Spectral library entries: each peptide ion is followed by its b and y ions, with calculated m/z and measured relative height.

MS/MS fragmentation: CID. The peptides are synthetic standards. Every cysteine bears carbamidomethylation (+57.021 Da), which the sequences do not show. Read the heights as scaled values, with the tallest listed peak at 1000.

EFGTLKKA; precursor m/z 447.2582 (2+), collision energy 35
(804.461, 50) [b7]
(764.466, 10) [y7]
(676.366, 130) [b6]
(617.398, 280) [y6]
(560.377, 40) [y5]
(548.271, 30) [b5]
(459.329, 40) [y4]
(435.187, 40) [b4]
(402.734, 1000) [b7^2]
(382.737, 590) [y7^2]
(346.245, 90) [y3]
(338.687, 40) [b6^2]
(334.140, 210) [b3]
(309.203, 80) [y6^2]
(280.692, 10) [y5^2]
(277.118, 70) [b2]
(218.150, 100) [y2]

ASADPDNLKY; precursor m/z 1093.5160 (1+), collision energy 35
(935.447, 20) [y8]
(912.442, 70) [b9]
(864.410, 30) [y7]
(784.347, 270) [b8]
(749.383, 1000) [y6]
(671.263, 40) [b7]
(652.330, 30) [y5]
(537.303, 90) [y4]
(423.260, 40) [y3]

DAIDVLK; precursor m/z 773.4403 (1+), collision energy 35
(658.413, 640) [y6]
(627.335, 300) [b6]
(587.376, 140) [y5]
(514.251, 1000) [b5]
(474.292, 250) [y4]
(415.182, 630) [b4]
(359.265, 280) [y3]
(300.155, 210) [b3]
(260.197, 110) [y2]